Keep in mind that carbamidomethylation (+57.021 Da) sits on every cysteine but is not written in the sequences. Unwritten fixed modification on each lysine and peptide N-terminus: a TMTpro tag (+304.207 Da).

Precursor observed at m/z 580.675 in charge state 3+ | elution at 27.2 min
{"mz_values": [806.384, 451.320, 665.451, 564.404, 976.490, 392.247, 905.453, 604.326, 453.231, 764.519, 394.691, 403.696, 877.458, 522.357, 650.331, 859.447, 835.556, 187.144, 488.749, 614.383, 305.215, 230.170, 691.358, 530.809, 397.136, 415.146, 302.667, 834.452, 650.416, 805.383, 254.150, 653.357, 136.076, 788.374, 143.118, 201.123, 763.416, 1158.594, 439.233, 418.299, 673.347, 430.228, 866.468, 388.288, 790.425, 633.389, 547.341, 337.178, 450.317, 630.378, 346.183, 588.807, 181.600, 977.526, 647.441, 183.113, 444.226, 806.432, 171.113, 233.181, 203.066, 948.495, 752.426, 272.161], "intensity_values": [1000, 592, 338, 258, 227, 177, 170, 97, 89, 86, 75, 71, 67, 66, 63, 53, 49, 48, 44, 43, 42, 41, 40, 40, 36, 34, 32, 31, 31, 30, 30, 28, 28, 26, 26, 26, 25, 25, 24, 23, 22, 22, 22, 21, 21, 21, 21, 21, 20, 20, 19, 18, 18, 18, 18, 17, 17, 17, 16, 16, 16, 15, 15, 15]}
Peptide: SPDSDVAVTLK (0.99)
Modifications: only the fixed ones; Monoisotopic mass: 1738.9962 Da; Share of listed intensity explained: 73%; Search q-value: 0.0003; Source protein: Eukaryotic translation initiation factor 5B (Eif5b, Q05D44); Location: 763-773; Protein's organism: Mus musculus; Residues the ladder does not order: P2-D3
Assigned peaks: b5 806.38 | y1 451.32 | y3 665.45 | y2 564.40 | b7 976.49 | b1 392.25 | b6 905.45 | b3 604.33 | y4 764.52 | a6 877.46 | y5 835.56 | cleaved tag 305.22 | b4 691.36 | internal PDSD 415.15 | internal AVT-H2O 254.15 | b5-H2O 788.37 | internal VA-CO 143.12 | internal VT 201.12 | b9-H2O 1158.59 | b4-H2O 673.35 | y3-H2O 647.44 | internal VT-H2O 183.11 | internal VA 171.11 | internal DS 203.07 | a7 948.50 | internal AVT 272.16

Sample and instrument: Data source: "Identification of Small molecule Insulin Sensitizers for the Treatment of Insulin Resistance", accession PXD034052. The origin of the sample is Mus musculus. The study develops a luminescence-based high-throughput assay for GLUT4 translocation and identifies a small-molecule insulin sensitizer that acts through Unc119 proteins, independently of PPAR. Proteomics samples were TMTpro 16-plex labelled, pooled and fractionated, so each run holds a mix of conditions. Sample details: multiplex: pooled TMTpro-16plex channels of mixed experimental conditions. Proteolysis was carried out with trypsin. Mass spectrometer Orbitrap Eclipse, fragmentation HCD.